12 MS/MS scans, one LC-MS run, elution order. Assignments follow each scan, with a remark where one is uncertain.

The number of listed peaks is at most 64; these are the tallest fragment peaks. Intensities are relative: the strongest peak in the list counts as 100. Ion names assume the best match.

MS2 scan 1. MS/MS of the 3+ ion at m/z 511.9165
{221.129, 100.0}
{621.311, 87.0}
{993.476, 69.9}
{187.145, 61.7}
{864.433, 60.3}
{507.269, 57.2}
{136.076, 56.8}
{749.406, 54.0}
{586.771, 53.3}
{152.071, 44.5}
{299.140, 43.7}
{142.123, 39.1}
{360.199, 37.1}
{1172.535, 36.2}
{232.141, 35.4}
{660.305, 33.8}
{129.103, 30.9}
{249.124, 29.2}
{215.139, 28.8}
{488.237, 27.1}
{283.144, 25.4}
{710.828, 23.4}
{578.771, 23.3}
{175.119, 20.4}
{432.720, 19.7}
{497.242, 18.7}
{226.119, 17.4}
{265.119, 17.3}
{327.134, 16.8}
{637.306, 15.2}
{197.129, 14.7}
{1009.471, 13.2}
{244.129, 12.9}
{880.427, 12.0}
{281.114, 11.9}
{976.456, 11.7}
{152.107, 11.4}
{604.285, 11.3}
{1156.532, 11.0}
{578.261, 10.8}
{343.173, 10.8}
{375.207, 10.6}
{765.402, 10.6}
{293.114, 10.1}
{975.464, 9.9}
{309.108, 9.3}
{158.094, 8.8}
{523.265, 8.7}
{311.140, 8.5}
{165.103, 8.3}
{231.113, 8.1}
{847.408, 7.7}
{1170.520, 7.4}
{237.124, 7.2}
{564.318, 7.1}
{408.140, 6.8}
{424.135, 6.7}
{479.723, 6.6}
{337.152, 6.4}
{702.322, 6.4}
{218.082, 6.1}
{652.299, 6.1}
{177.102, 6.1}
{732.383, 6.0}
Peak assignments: none
Best match: none found

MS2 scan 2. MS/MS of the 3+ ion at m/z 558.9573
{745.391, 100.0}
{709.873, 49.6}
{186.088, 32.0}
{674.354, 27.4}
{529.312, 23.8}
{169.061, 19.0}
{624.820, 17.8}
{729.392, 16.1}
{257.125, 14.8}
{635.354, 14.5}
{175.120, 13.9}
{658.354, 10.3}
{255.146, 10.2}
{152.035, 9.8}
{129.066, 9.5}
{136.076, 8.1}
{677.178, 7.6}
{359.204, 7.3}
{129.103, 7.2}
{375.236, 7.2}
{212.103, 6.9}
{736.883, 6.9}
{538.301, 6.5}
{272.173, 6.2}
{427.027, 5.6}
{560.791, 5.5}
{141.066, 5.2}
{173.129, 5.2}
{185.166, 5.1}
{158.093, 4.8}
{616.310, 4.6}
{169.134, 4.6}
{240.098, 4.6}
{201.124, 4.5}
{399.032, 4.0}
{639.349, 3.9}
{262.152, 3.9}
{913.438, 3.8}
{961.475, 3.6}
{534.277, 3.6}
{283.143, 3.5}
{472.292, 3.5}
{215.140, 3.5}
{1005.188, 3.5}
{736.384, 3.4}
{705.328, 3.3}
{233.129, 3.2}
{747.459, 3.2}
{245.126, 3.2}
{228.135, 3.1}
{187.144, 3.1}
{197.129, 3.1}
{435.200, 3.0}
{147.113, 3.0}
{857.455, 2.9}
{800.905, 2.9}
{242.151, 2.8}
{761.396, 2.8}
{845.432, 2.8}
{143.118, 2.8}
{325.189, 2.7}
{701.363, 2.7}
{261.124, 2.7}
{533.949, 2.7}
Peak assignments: none
Best match: no peptide assigned

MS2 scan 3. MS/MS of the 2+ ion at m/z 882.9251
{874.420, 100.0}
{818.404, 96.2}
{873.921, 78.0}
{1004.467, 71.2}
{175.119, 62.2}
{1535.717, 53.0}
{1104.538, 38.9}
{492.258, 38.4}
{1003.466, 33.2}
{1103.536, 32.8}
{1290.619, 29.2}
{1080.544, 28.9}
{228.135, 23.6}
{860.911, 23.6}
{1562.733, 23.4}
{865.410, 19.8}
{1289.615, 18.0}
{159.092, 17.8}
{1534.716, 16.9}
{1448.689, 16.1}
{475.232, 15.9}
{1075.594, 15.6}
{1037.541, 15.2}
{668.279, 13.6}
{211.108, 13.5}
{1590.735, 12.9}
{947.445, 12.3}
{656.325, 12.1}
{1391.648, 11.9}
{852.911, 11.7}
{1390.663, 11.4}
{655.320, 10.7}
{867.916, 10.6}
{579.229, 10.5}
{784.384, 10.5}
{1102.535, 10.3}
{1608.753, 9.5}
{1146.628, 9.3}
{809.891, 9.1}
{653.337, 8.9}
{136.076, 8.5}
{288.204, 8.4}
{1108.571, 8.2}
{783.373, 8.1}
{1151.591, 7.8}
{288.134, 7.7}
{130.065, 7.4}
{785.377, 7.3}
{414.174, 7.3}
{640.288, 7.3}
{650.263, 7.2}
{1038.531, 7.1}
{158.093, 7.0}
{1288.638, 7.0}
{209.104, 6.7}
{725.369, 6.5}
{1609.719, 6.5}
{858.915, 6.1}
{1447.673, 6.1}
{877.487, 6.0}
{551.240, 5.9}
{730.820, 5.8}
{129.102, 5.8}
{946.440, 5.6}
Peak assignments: none
Best match: unassigned

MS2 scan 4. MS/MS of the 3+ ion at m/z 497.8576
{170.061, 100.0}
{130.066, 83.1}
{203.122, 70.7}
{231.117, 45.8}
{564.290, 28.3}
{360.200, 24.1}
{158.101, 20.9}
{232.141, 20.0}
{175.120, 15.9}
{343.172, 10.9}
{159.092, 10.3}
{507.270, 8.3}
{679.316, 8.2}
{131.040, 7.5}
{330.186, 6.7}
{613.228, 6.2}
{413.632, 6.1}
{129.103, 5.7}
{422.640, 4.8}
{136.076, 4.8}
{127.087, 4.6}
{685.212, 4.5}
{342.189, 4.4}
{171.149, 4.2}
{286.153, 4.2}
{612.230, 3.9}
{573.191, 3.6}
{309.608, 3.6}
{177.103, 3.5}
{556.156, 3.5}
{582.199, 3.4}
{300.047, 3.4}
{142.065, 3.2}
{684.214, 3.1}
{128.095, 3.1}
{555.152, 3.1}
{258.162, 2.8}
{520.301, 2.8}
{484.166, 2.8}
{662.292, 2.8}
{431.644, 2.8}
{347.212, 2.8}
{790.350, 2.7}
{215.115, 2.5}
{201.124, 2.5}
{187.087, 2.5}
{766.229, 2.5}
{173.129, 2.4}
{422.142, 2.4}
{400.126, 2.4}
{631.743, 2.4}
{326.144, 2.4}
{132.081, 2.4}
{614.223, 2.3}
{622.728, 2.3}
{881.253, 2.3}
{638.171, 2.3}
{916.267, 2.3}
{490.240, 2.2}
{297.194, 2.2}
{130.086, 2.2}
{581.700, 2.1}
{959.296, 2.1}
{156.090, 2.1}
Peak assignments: y1 (175.120), y2 (232.141), y3 (360.200), y4 (507.270), y5 (564.290), y6 (679.316), b2 (231.117), b3 (330.186), y2-NH3 (215.115), y3-H2O (342.189), y3-NH3 (343.172), y4-NH3 (490.240), y6-NH3 (662.292), y7-H2O (790.350), a2 (203.122), internal VW-CO (258.162), internal VW (286.153), imm. W (159.092)
Best match: MVVWDEDGFQGR plus an iron(III) ion in place of three protons (+52.911 Da), site not determined, 90%

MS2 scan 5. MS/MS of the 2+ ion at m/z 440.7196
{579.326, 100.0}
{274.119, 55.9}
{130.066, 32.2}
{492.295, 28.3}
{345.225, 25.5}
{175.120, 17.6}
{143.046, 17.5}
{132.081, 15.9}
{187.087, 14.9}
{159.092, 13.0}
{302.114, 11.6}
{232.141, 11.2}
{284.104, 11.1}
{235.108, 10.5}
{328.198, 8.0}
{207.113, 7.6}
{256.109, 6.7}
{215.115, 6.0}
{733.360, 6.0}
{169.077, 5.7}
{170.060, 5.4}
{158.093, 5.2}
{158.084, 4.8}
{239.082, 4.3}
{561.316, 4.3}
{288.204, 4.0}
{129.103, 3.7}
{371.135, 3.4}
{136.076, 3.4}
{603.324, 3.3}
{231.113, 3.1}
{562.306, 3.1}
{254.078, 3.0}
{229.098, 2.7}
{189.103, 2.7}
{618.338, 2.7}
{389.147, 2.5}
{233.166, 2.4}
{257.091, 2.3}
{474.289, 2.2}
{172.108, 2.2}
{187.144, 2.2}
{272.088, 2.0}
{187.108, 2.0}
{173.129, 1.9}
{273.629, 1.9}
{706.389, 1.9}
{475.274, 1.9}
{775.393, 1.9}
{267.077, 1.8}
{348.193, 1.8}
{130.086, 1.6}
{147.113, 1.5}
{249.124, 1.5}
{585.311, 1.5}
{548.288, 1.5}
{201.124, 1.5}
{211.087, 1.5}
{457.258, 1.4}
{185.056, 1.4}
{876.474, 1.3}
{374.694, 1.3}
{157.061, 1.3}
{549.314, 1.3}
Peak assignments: y1 (175.120), y2 (232.141), y3 (345.225), y4 (492.295), y5 (579.326), b2 (302.114), b3 (389.147), y1-NH3 (158.093), y2-NH3 (215.115), y3-NH3 (328.198), y5-H2O (561.316), y6-NH3++ (374.694), b2-H2O (284.104), b3-H2O (371.135), a2 (274.119), internal SF-CO (207.113), internal SF (235.108), internal SFL (348.193), imm. W (159.092)
Best match: DWSFLGR, 99%
Mods: none; Monoisotopic mass: 879.4239 Da; Cleavage: one end was not made by the enzyme; Order taken from the database: D1-W2

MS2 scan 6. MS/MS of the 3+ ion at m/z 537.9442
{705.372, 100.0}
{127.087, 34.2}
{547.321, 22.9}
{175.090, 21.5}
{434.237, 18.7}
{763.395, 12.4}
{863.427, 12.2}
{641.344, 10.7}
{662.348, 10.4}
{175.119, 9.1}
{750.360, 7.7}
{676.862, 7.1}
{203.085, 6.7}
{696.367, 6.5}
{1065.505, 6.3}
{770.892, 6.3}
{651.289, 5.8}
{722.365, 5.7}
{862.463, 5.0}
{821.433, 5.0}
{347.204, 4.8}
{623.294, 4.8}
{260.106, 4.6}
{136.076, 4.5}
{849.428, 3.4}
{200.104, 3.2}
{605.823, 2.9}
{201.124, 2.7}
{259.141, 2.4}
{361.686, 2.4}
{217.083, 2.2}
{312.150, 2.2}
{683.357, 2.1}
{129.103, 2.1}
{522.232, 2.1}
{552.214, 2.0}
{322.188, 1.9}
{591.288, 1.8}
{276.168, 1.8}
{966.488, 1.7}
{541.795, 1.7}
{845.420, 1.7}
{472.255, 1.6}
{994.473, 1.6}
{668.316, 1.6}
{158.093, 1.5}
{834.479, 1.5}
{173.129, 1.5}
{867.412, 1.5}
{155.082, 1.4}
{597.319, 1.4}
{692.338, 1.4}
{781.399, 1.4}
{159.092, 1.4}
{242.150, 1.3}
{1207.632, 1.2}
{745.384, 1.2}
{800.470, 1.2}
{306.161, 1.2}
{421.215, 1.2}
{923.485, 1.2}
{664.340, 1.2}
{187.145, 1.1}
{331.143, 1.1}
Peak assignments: none
Best match: no confident match

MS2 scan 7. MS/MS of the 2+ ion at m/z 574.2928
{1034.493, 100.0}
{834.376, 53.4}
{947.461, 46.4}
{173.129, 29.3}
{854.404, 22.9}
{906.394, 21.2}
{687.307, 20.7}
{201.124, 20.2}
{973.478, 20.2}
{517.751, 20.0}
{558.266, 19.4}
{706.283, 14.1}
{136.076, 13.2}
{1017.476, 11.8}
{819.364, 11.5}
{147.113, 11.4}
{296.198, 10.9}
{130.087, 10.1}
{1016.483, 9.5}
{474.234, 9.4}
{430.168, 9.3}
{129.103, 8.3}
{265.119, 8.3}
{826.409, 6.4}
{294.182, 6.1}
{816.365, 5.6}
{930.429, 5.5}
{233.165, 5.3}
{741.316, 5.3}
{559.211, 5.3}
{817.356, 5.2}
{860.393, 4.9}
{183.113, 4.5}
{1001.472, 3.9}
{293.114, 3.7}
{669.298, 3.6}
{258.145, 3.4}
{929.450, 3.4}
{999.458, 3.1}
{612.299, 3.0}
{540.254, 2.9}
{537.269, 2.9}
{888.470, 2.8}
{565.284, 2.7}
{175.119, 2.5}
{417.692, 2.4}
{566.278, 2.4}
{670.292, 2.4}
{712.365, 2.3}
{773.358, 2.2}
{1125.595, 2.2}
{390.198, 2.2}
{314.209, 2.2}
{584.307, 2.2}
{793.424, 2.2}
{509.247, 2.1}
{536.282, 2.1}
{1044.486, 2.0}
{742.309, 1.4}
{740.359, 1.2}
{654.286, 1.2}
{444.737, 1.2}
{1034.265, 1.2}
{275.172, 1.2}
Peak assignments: y1 (147.113), y2 (294.182), y5 (536.282), y6 (687.307), y7 (834.376), y7++ (417.692), y8 (947.461), y8++ (474.234), y9 (1034.493), y9++ (517.751), b2 (201.124), b3 (314.209), b5 (612.299), b7 (740.359), b8 (854.404), b9 (1001.472), y1-H2O (129.103), y1-NH3 (130.087), y6-H2O (669.298), y7-H2O (816.365), y7-NH3 (817.356), y8-H2O (929.450), y8-NH3 (930.429), y9-H2O (1016.483), b2-H2O (183.113), b3-H2O (296.198), a2 (173.129), a5 (584.307), a7 (712.365), a8 (826.409), a9 (973.478), p-H2O++ (565.284)
Best match: ISLFEGANFK plus a sodium ion in place of a proton (+21.982 Da), site not determined, 90%

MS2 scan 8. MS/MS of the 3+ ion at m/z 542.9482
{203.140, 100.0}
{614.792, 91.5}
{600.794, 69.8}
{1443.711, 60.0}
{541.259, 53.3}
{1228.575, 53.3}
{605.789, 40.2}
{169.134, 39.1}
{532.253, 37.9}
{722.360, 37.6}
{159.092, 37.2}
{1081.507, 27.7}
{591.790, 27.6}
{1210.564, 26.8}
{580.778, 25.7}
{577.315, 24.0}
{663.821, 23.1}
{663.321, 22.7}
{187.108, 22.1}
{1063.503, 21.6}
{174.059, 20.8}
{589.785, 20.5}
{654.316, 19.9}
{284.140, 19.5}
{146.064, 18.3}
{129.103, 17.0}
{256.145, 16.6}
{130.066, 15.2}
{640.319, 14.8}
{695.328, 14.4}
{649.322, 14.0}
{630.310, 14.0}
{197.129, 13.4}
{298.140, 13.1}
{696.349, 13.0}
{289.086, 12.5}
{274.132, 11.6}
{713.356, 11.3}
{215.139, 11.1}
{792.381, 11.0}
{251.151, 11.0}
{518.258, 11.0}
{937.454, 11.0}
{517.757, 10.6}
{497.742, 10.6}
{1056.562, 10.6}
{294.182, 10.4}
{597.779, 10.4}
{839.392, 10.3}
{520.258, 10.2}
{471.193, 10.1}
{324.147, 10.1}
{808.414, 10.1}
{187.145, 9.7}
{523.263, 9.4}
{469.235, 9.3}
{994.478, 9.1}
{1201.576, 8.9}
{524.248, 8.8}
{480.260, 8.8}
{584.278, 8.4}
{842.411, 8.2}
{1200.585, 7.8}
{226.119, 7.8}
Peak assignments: y2 (203.140), b5 (695.328), b6 (808.414), b7 (937.454), b7++ (469.235), b8 (994.478), b8++ (497.742), b9 (1081.507), b9++ (541.259), b10 (1228.575), b10++ (614.792), b11++ (663.321), b2-H2O (226.119), b9-H2O (1063.503), b9-H2O++ (532.253), b10-H2O (1210.564), b10-H2O++ (605.789), b11-H2O++ (654.316), a10 (1200.585), internal PV-CO (169.134), internal PV (197.129), internal HL (251.151), internal WH (324.147), imm. W (159.092), b11++ isotope (663.821)
Best match: DKQWHLEGSFPVLA, 99%
Mods: none; Monoisotopic mass: 1625.8202 Da; Cleavage: one end was not made by the enzyme; Order taken from the database: D1-H5, L13-A14

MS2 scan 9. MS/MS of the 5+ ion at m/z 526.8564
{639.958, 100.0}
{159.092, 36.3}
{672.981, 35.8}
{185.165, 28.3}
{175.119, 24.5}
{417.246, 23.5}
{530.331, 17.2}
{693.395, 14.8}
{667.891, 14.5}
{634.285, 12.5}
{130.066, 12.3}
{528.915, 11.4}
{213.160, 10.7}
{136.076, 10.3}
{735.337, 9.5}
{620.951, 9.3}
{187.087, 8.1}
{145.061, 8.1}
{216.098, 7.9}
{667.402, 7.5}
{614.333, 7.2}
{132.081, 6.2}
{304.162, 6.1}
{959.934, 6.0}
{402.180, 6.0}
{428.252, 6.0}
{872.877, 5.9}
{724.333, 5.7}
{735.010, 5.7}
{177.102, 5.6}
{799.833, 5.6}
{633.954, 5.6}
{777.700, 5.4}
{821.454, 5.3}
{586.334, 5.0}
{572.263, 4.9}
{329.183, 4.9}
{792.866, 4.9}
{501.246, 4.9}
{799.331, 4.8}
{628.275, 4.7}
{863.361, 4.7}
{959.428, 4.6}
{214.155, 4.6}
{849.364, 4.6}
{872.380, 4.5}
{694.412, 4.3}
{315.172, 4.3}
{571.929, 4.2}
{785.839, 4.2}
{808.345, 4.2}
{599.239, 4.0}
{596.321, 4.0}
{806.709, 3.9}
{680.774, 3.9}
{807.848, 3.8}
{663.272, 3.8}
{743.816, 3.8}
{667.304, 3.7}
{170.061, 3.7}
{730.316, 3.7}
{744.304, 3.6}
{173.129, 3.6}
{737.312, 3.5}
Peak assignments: none
Best match: unassigned

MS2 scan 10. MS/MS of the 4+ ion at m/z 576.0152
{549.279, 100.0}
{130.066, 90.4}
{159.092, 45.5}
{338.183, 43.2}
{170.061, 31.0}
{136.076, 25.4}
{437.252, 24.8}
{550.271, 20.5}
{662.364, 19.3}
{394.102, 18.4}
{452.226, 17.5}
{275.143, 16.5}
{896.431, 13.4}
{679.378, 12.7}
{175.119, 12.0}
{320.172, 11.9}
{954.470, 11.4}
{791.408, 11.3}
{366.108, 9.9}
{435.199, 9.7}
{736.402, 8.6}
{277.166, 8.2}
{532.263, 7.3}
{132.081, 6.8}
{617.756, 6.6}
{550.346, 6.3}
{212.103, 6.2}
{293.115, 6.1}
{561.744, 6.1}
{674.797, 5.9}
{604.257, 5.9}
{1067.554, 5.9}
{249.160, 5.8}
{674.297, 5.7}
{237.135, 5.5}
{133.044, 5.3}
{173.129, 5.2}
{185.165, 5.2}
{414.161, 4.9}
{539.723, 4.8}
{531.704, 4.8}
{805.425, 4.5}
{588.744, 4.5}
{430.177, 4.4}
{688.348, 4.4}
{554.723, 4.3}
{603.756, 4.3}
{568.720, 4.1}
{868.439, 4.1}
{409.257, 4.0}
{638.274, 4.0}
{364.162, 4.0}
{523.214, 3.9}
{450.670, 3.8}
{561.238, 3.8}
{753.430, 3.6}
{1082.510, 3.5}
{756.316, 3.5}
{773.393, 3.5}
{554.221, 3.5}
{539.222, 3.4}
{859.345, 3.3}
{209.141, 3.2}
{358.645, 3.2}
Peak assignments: none
Best match: no confident match

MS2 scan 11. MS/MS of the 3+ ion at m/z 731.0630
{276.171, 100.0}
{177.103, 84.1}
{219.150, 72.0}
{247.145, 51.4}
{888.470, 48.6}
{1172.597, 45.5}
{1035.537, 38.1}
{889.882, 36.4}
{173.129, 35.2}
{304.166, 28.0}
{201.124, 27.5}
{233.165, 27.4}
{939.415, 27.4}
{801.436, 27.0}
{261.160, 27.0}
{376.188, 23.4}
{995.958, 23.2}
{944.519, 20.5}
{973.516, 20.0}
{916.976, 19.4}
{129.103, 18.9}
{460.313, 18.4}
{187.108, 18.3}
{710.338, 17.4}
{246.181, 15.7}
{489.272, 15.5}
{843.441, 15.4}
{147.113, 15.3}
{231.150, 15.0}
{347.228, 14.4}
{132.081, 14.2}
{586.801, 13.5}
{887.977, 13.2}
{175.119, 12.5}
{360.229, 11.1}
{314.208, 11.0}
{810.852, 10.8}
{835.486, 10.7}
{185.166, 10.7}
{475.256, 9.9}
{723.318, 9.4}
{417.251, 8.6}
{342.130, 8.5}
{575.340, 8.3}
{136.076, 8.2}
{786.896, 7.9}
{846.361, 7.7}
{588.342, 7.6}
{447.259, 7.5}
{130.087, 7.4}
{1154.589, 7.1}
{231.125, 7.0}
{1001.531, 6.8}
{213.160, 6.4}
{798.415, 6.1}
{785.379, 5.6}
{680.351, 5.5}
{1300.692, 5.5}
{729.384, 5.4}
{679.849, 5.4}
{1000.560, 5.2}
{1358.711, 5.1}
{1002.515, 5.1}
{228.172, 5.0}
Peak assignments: y1 (147.113), y2 (246.181), y3 (347.228), y4 (460.313), y5 (575.340), y7 (801.436), y8 (888.470), y9 (1035.537), y10 (1172.597), y10++ (586.801), y11 (1300.692), y15++ (887.977), y16++ (944.519), b2 (304.166), b3 (417.251), b16++ (973.516), y1-H2O (129.103), y1-NH3 (130.087), y2-H2O (228.172), y10-H2O (1154.589), a1 (177.103), a2 (276.171), internal TV-CO (173.129), internal VI-CO (185.166), internal TV (201.124), internal VI (213.160), internal IF-CO (233.165), internal IF (261.160), internal LTV (314.208), internal PED (342.130), internal VIF (360.229), internal FLD (376.188), internal FLDV (475.256), internal IFLD (489.272)
Best match: [+57.0215]-FVIFLDVKHFSPEDLTVK, 55%

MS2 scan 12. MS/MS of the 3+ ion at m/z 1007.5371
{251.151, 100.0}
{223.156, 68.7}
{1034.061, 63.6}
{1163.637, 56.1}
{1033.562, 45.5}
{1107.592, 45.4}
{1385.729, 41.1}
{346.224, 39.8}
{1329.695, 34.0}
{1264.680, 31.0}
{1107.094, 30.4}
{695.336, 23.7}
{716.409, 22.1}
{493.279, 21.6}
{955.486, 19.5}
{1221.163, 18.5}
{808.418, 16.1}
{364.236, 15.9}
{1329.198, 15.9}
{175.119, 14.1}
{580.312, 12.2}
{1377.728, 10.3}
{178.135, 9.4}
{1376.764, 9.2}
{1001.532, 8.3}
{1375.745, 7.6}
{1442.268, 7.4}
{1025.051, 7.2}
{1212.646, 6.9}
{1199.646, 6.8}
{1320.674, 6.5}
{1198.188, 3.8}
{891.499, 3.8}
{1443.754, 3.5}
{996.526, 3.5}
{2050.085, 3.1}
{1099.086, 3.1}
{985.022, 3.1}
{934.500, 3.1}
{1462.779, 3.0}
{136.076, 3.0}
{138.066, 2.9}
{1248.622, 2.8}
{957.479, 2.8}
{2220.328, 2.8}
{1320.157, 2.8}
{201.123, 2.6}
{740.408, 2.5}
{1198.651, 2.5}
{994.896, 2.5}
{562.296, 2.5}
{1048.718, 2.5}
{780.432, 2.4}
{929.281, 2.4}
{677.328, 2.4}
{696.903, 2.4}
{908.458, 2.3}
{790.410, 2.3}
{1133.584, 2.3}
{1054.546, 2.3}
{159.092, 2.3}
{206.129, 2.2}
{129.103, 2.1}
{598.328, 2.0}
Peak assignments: y1 (175.119), y6 (716.409), y11++ (696.903), y12++ (740.408), y16++ (934.500), y17++ (985.022), y18++ (1033.562), y19++ (1107.094), y20++ (1163.637), y21++ (1221.163), y22++ (1264.680), y23++ (1329.198), y24++ (1385.729), y25++ (1442.268), b2 (251.151), b3 (364.236), b4 (493.279), b5 (580.312), b6 (695.336), b7 (808.418), b8 (955.486), y11-NH3 (1375.745), y12-NH3 (1462.779), y18-NH3++ (1025.051), y21-NH3++ (1212.646), y23-NH3++ (1320.674), b3-H2O (346.224), b5-H2O (562.296), b6-H2O (677.328), b7-H2O (790.410), a2 (223.156), a7 (780.432), p-H2O+++ (1001.532), internal SL (201.123), imm. Y (136.076), y18++ isotope (1034.061), y19++ isotope (1107.592), y23++ isotope (1329.695)
Best match: HLLESDLFPTSTSLSPFYLRPPSFLR, 99%
Mods: none; Monoisotopic mass: 3019.5807 Da; Cleavage: one end was not made by the enzyme; Order taken from the database: S11-L14, P16-R20, P21-L25

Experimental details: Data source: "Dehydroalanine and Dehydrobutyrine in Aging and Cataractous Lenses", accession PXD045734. The biological material was derived from Homo sapiens. Sample conditions: material: lens fiber cells; extract: urea-insoluble fraction. Digestion of the proteins employed trypsin. The peptide ions were fragmented by HCD; the mass spectrometer was Q Exactive.